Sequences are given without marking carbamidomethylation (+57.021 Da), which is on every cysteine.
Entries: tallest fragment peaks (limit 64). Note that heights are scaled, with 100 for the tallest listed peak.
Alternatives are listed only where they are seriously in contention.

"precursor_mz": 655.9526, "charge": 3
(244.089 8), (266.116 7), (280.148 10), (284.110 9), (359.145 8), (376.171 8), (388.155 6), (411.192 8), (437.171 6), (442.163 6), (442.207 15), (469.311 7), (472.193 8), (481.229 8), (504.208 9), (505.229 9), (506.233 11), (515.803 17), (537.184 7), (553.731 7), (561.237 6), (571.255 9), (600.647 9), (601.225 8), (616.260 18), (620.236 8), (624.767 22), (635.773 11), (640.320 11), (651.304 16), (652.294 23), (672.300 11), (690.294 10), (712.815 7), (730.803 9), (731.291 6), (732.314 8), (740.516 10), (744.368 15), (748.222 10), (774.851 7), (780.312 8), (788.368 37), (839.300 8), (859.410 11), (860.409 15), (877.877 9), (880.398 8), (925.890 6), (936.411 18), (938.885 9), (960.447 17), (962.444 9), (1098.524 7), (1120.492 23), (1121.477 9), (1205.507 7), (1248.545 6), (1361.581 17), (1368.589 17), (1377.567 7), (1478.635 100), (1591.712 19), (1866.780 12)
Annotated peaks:
651.304 y5
788.368 y6 +H
859.410 y7 +A
960.447 y8 +T
1120.492 y9 +C
1248.545 y10 +Q
624.767 y10++
1377.567 y11 +E
1478.635 y12 +T
1591.712 y13 +L
1866.780 y15 +DC
616.260 y10-NH3++
730.803 y12-H2O++
571.255 b5-H2O
Likeliest peptide: VDCLTEQCTAHEEFAR, probability 99%
PTMs: only the fixed ones | Elemental formula: C80H124N24O30S2 | Precursor error: +0.2 ppm | Bond coverage: 10 of 15 | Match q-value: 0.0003 | Precursor neutral mass: 1964.836 Da

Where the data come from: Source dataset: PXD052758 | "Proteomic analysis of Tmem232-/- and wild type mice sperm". The sample under study is from Mus musculus. Experimental condition: material: sperm from caudal epididymis; time: 8 weeks old; multiplexed genotypes: Tmem232 knockout and wild type. The digestion used trypsin. Analysis was carried out on timsTOF Pro. Multiply charged fragments may be listed at their singly charged m/z, since the data were charge-deconvoluted.